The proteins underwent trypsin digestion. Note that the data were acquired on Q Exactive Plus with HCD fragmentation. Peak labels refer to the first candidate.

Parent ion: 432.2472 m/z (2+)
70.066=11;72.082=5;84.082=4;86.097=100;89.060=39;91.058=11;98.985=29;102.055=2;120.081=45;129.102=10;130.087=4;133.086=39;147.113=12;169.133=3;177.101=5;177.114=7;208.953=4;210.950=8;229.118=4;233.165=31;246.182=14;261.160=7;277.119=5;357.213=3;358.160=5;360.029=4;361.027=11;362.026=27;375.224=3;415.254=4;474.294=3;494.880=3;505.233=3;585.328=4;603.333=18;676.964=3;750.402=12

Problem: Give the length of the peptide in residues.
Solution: The peptide is 7 residues long.

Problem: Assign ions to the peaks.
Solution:
- imm(V), 72.082
- imm(K-NH3), 84.082
- imm(L/I), 86.097
- imm(E), 102.055
- imm(F), 120.081
- y1-H2O, 129.102
- y1-NH3, 130.087
- y1, 147.113
- internal EV, 229.118
- a2, 233.165
- b2, 261.160
- internal FE, 277.119
- y3-H2O, 357.213
- y3, 375.224
- y4, 474.294
- y5-H2O, 585.328
- y5, 603.333
- y6, 750.402

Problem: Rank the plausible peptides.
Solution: LFEVDLK
Match probability: 99%

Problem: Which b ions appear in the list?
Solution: b2.